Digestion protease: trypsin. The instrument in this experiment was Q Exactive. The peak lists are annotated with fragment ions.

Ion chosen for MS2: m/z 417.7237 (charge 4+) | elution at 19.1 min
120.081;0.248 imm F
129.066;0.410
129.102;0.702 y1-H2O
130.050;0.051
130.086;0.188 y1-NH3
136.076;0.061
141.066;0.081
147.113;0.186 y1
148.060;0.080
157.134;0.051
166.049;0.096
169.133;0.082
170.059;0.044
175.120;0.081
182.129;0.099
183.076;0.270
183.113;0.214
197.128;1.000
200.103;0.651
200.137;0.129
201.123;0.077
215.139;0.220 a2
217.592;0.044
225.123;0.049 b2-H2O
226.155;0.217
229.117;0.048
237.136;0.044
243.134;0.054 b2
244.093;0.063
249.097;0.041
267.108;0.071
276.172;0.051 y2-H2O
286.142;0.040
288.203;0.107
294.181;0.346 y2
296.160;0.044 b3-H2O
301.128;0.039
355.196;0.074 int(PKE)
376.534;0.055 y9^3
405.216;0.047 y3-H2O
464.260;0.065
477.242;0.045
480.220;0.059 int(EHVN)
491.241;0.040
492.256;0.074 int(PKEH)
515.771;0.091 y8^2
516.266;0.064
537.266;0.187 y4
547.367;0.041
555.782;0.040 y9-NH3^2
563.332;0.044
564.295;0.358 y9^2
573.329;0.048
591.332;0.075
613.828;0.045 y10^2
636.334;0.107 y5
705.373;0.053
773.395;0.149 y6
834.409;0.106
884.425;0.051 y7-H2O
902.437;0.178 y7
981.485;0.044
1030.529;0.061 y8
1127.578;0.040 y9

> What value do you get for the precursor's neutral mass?
By the relation M = (m/z − 1.00728) × 4, M is 1666.866 Da.

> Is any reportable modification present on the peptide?
No, there is none to report.

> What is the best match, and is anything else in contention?
EIAQVPKEHVNEFK (confident, 99%)